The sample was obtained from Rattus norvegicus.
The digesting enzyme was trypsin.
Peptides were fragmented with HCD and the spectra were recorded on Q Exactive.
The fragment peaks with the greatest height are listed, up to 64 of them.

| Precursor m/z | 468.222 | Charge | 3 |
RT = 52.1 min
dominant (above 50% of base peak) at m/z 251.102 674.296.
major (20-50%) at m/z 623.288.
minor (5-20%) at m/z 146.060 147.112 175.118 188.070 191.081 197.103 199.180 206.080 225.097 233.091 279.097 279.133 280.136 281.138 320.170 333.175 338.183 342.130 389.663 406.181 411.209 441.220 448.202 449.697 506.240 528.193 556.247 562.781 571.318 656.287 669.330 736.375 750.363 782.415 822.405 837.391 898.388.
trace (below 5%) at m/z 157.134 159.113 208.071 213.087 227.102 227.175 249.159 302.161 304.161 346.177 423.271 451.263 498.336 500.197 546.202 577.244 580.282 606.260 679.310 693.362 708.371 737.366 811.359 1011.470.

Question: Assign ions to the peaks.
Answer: 147.11: y(1) +K, 333.18: y(3) +GE, 448.20: y(4) +D, 577.24: y(5) +E, 674.30: y(6) +P, 811.36: y(7) +H, 406.18: y(7)^2, 898.39: y(8) +S, 449.70: y(8)^2, 1011.47: y(9) +L, 506.24: y(9)^2, 562.78: y(10)^2 +I, 279.10: b(2) +DY, 656.29: y(6)-H2O, 251.10: a(2), 197.10: internal SH-CO, 199.18: internal IL-CO, 225.10: internal SH, 227.10: internal PE, 227.18: internal IL, 320.17: internal LSH-H2O, 338.18: internal LSH, 342.13: internal PED, 451.26: internal ILSH, 528.19: internal PEDGE

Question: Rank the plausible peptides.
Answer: {"DYILSHPEDGEK": "99%"}

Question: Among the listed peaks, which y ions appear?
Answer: y1, y3, y4, y5, y6, y7, y8, y9 and y10.